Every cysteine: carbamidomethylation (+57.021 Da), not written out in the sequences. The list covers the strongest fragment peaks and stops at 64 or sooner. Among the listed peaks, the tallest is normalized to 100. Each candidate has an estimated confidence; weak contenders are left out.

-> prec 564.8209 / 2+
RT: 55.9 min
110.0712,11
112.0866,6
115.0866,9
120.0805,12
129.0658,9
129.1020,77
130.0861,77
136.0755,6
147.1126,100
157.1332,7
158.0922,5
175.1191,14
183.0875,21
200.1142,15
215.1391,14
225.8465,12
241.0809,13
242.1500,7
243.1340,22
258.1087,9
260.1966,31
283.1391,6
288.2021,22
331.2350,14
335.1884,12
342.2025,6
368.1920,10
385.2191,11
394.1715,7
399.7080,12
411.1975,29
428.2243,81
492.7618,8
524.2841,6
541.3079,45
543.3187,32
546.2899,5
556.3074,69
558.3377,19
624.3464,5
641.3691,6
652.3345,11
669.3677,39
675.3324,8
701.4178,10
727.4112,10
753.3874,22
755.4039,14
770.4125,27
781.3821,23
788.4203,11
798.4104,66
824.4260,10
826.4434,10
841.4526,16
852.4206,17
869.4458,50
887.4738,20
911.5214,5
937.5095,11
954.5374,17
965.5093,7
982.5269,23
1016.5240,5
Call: [+43.0058]-RLDIQEALK
Confidence: fairly confident, 90%
Mods: carbamylation on the N-terminus | Molecular formula: C48H85N15O16 | Calculated mass: 1127.6299 Da | Mass error: -2.3 ppm | Explained intensity: 70% | Bond coverage: 7 of 8 | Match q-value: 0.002 | Source protein: SWI/SNF-related matrix-associated actin-dependent regulator of chromatin subfamily D member 1 (SMARCD1, Q96GM5) | Protein positions: 165-173 | Protein's organism: Homo sapiens | Observed mass: 1127.627 Da | Stretches of unproven order: L2-D3
Identified fragments: 147.1126 -> y1, 260.1966 -> y2, 331.2350 -> y3, 701.4178 -> y6, 200.1142 -> b1, 428.2243 -> b3, 541.3079 -> b4, 669.3677 -> b5, 335.1884 -> b5++, 798.4104 -> b6, 399.7080 -> b6++, 869.4458 -> b7, 982.5269 -> b8, 129.1020 -> y1-H2O, 130.0861 -> y1-NH3, 911.5214 -> y8-H2O, 411.1975 -> b3-NH3, 524.2841 -> b4-NH3, 652.3345 -> b5-NH3, 781.3821 -> b6-NH3, 852.4206 -> b7-NH3, 965.5093 -> b8-NH3, 641.3691 -> a5, 770.4125 -> a6, 841.4526 -> a7, 954.5374 -> a8, 556.3074 -> precursor-NH3++, 242.1500 -> internal IQ, 258.1087 -> internal QE, 342.2025 -> internal LDI, 112.0866 -> R-NH3 immonium

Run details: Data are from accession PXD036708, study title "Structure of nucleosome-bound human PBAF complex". Derived from Homo sapiens. Structural study of the recombinant 13-subunit human PBAF chromatin remodeling complex bound to an in vitro acetylated nucleosome in the ADP-BeF3 state. Cross-linking mass spectrometry of the PBAF-nucleosome complex supported cryo-EM model building; the three runs are repeat injections of one cross-linked sample. Conditions of this sample: strain: Expi293F; material: purified recombinant PBAF complex bound to acetylated nucleosome; treatment: DSS cross-linking with ADP-BeF3. Digestion: trypsin. The mass spectrometer used was Q Exactive, with HCD as the fragmentation method.